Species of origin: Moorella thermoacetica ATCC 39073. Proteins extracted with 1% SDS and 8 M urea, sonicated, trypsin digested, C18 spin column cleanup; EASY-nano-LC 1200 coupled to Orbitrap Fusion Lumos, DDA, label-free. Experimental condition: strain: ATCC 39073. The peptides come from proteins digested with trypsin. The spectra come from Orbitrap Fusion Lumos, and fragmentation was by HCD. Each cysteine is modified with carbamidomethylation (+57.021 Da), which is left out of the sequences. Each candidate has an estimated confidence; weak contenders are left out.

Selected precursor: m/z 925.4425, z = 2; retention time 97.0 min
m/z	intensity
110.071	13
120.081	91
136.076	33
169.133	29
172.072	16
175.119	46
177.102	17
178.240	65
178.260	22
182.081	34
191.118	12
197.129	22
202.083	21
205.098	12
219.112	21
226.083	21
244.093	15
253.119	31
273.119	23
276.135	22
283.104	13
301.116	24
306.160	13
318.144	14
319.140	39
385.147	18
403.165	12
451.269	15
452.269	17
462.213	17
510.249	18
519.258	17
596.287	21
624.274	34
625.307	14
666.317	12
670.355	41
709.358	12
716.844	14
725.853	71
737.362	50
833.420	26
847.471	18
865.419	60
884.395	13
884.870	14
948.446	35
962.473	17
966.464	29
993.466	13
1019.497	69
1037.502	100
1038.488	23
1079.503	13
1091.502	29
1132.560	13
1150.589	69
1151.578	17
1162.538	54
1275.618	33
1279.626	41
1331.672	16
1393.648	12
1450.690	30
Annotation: 110.07: imm H | 120.08: imm F | 136.08: imm Y | 172.07: internal NG | 177.10: internal GF-28 | 182.08: y1 | 191.12: internal FA-28 | 202.08: b2 | 205.10: internal GF | 219.11: internal FA | 226.08: internal EN-18 | 244.09: internal EN | 253.12: y2 | 273.12: b3 | 276.14: internal GFA | 283.10: internal ENG-18 | 301.12: internal ENG | 319.14: internal NGF | 510.25: b10-18^2+ | 519.26: b10^2+ | 624.27: b6 | 709.36: a7 | 716.84: b14-18^2+ | 725.85: b14^2+ | 737.36: b7 | 865.42: b8 | 948.45: b9-18 | 966.46: b9 | 1019.50: b10-18 | 1037.50: b10 | 1150.59: b11 | 1279.63: b12 | 1450.69: b14
Proposed peptides: {"SNAVDHLQTAIENGFAY": "99%"}
Mods: none; Theoretical neutral mass: 1848.8642 Da; Bond coverage: 12 of 16; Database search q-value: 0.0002; Measured neutral mass: 1848.870 Da; Peptide ends: one end was not made by the enzyme